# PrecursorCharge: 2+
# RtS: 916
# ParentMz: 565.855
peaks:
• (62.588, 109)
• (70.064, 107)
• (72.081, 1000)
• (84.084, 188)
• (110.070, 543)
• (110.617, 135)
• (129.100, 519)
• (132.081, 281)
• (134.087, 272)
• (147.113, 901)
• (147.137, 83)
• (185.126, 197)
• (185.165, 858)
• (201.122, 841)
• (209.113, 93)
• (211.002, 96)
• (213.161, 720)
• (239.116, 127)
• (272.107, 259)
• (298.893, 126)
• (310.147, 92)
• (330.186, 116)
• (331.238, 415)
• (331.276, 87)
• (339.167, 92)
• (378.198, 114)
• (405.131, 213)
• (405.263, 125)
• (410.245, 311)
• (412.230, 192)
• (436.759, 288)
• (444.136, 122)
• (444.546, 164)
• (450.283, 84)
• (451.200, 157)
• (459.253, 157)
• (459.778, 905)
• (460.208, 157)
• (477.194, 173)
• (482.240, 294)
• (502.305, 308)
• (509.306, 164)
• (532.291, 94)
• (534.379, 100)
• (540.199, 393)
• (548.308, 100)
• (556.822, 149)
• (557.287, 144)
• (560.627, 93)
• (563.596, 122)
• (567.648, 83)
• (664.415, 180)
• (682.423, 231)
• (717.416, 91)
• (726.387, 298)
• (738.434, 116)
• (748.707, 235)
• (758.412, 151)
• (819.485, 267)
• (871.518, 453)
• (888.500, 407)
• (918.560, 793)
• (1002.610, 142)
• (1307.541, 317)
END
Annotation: 72.08 -> imm V, 459.78 -> y8^2+, 147.11 -> y1, 185.17 -> a2, 918.56 -> y8, 213.16 -> b2, 110.07 -> imm H, 871.52 -> b8, 331.24 -> y3, 410.25 -> y7^2+, 819.49 -> y7, 682.42 -> y6, 185.13 -> int. AL, 664.42 -> y6-18, 509.31 -> y9^2+, 239.12 -> int. TH, 450.28 -> y4-18
Peptide candidates:
* LVVHLTHALK [very strong, 99%]
Elemental formula: C53H91N15O12
Monoisotopic mass: 1129.6972 Da
Share of listed intensity explained: 48%
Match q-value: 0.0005
Neutral mass: 1129.695 Da
Order not fixed by the main ion series: L5-H7

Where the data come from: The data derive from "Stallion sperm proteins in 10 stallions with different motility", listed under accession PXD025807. Sample source (organism): Equus caballus. Sample conditions: material: spermatozoa; method: reversed-phase UHPLC, positive ESI, Q-TOF, auto MS/MS, label-free. Proteolytic enzyme: trypsin. Fragmentation was done with CID.